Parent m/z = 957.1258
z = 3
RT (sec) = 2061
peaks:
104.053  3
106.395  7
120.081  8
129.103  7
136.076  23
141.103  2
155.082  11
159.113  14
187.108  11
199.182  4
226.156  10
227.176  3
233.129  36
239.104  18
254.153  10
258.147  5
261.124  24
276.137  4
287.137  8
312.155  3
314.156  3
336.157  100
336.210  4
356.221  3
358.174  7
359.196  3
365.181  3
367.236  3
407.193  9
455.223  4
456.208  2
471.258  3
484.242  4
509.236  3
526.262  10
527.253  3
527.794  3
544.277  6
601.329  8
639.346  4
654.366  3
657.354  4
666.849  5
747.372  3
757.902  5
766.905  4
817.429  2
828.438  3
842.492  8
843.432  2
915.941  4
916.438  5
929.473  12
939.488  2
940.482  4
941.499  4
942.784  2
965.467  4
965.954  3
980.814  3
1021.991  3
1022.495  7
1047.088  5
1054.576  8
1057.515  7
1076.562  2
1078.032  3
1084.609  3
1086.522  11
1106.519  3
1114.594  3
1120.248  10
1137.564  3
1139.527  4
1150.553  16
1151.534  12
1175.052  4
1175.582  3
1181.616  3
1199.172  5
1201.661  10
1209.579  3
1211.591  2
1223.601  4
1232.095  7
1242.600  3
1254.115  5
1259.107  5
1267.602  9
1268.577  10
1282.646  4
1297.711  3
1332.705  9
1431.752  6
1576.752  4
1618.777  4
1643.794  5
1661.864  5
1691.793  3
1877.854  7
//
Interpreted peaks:
y3	336.157
int. PY-CO	233.129
int. PY	261.124
imm(Y)	136.076
y2	239.104
b21 2+	1150.553
a2	159.113
b20 2+	1086.522
b2	187.108
b6-H2O	526.262
y4	407.193
b23 2+	1267.602
int. ATN	287.137
y9-NH3	1022.495
int. ATNA	358.174
b22 2+	1232.095
b6	544.277
b17 2+ iso1	916.438
b23-NH3 2+	1259.107
b3	258.147
b7-H2O	639.346
b17 2+	915.941
b15	1618.777
b7	657.354
b5-H2O	455.223
b18 2+	965.467
b6-NH3	527.253
b4	359.196
int. PDV	312.155
imm(M)	104.053
b19 2+	1021.991
b9	843.432
b5-NH3	456.208
Proposed sequence: SVATNALGEDYMKTHPDVLEQYAPYG - 99%
Modified residues: none; Calculated monoisotopic mass: 2868.3276 Da; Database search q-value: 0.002; Stretches of unproven order: S1-V2, N5-A6, G8-E9, D10-H15, P16-D17, Y25-G26

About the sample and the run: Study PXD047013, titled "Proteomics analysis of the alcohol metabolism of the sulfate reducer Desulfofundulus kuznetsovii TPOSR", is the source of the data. Taxonomy: Desulfofundulus sp. TPOSR. Recorded for this sample: strain: TPOSR (DSM 110707); genome: GCF_011393055.1; material: cells; treatment: lactate (20 mM) as electron donor; time: mid-exponential phase. The digesting enzyme was trypsin. Which instrument and fragmentation? Orbitrap Exploris 480 and HCD.